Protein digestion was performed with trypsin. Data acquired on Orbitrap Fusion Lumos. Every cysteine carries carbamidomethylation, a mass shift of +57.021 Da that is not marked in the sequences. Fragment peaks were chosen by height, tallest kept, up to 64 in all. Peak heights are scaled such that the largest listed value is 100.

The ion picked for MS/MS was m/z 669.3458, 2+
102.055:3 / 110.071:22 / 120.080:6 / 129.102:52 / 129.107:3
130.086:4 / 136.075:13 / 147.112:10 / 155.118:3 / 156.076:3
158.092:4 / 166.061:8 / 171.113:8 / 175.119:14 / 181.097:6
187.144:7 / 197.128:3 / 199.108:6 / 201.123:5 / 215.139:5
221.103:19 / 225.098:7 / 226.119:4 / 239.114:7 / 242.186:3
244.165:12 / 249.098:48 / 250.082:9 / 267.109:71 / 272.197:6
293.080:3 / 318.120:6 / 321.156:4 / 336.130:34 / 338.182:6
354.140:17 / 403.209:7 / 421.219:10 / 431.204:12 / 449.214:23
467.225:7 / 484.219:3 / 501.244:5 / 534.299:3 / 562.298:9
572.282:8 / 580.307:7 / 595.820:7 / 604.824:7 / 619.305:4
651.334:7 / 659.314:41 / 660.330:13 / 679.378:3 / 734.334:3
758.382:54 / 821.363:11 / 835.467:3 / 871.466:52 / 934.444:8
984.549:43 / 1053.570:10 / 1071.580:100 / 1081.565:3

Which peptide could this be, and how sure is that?
EHSLLVSAYYR
Estimated probability: 0.99

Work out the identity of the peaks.
a1: 102.055
imm(H): 110.071
imm(Y): 136.075
y1-NH3: 158.092
y1: 175.119
SL internal: 201.123
HS internal: 225.098
a2: 239.114
b2-H2O: 249.098
b2: 267.109
y2-NH3: 321.156
b3-H2O: 336.130
y2: 338.182
b3: 354.140
b4-H2O: 449.214
b4: 467.225
y3-NH3: 484.219
y3: 501.244
b5-H2O: 562.298
y4: 572.282
b5: 580.307
y10-H2O^2: 595.820
y10^2: 604.824
y5: 659.314
b6: 679.378
y6: 758.382
y7: 871.466
y8: 984.549
y9-H2O: 1053.570
y9: 1071.580

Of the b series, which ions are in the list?
b2, b3, b4, b5 and b6.

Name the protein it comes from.
TonB-dependent receptor (CUB97_04060, A0A2M8M8G2), residues 642 to 652 (shared; other genes: 11).

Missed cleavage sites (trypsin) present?
No site was missed.